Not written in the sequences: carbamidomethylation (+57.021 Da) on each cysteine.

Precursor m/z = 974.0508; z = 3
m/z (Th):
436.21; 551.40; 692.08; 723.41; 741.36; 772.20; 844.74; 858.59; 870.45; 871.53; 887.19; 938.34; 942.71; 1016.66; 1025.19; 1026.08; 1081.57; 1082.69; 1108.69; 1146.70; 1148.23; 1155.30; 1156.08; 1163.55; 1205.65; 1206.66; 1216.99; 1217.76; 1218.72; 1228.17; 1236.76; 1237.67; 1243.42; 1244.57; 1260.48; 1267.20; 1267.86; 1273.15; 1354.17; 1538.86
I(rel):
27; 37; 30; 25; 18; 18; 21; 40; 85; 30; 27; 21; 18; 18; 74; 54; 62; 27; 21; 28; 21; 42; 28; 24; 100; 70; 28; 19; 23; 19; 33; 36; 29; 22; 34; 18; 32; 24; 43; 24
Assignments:
mz,ion
1205.65,y11
870.45,y8
1025.19,y20++
1206.66,y11 isotope
1081.57,y21++
1155.30,y22++
858.59,b16++
551.40,y5
1236.76,y23++
692.08,b13++
871.53,y8 isotope
1243.42,b23++
436.21,y4
887.19,b17++
723.41,y7
1538.86,y14
741.36,b6-H2O
Match: LTYAYFIGGDAGDAFDGYDFGDDSSDK with a calcium ion in place of two protons (+37.947 Da) (unlocalised) [low, 40%] or something else [low, 60%]
Observed mass: 2919.131 Da

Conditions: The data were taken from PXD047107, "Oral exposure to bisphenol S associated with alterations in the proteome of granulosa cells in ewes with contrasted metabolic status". Sampled organism(s): Ovis aries. Granulosa cells lysed in SDS buffer; 50 µg protein run on SDS-PAGE, cut into 4 strips, in-gel reduced, alkylated, trypsin digested, C18 cleaned; nanoLC (C18, 90 min gradient) on LTQ Orbitrap Velos Pro, positive DDA top-20 CID. Recorded for this sample: strain: Ile-de-France; material: granulosa cells from preovulatory follicles; fraction: gel band 1. The proteins were cleaved with trypsin. The instrument in this experiment was LTQ Orbitrap Velos. Fragment masses are of low resolution, good to about 0.5 m/z.